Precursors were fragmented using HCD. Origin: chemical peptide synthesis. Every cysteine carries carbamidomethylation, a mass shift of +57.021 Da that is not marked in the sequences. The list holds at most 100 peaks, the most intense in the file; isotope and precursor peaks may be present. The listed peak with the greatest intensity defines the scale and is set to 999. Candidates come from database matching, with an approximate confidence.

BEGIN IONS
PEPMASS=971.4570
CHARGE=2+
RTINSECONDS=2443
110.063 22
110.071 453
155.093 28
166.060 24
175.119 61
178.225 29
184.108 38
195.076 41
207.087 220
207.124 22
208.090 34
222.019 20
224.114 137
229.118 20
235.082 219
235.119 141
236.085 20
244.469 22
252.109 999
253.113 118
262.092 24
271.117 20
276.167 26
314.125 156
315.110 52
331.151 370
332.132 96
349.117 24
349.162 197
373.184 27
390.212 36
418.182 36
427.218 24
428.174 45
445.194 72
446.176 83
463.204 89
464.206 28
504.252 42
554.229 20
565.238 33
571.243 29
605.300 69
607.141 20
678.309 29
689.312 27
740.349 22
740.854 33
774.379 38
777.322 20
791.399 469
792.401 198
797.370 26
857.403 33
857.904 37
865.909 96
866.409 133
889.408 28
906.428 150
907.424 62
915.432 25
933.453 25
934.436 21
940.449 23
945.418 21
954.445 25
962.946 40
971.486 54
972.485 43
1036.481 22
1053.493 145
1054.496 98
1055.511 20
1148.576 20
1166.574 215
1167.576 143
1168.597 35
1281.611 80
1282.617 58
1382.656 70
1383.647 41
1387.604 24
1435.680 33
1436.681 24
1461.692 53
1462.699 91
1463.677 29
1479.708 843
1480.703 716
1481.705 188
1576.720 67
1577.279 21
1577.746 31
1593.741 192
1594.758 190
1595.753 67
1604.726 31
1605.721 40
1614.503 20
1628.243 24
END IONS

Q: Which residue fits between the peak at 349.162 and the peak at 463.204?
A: The spacing comes out at 114.042. That corresponds to asparagine (N), residue mass 114.043.

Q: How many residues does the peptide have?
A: Length: 17 residues.

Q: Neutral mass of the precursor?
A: 1940.899 Da, the result of (m/z minus 1.00728) times 2.

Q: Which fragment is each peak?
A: 175.119 = y1 +R, 276.167 = y2 +T, 390.212 = y3 +N, 504.252 = y4 +N, 605.300 = y5 +T, 791.399 = y7 +SV, 906.428 = y8 +D, 1053.493 = y9 +F, 1166.574 = y10 +L, 1281.611 = y11 +D, 1382.656 = y12 +T, 1479.708 = y13 +P, 740.349 = y13^2+, 1593.741 = y14 +N, 797.370 = y14^2+, 865.909 = y15^2+ +H, 349.162 = b3 +NPH, 463.204 = b4 +N, 889.408 = b8, 1036.481 = b9 +F, 373.184 = y3-17, 774.379 = y7-17, 1148.576 = y10-18, 1461.692 = y13-18, 1576.720 = y14-17, 857.403 = y15-17^2+, 195.076 = b2-17, 331.151 = b3-18, 332.132 = b3-17, 445.194 = b4-18, 446.176 = b4-17, 184.108 = a2, 962.946 = precursor-17^2+, 207.124 = internal-PH-28, 224.114 = internal-HN-28, 229.118 = internal-DL, 235.119 = internal-PH, 252.109 = internal-HN, 427.218 = internal-PTDL, 428.174 = internal-NPTD, 689.312 = internal-PTDLFD, 110.071 = imm(H), 253.113 = internal-HN isotope, 464.206 = b4 isotope, 740.854 = y13^2+ isotope, 792.401 = y7 isotope, 857.904 = y15-17^2+ isotope, 866.409 = y15^2+ isotope, 907.424 = y8 isotope, 1054.496 = y9 isotope, 1167.576 = y10 isotope, 1282.617 = y11 isotope, 1462.699 = y13-18 isotope, 1480.703 = y13 isotope, 1481.705 = y13 2nd isotope

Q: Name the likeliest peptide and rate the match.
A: NPHNPTDLFDSVTNNTR
Assignment confidence: confident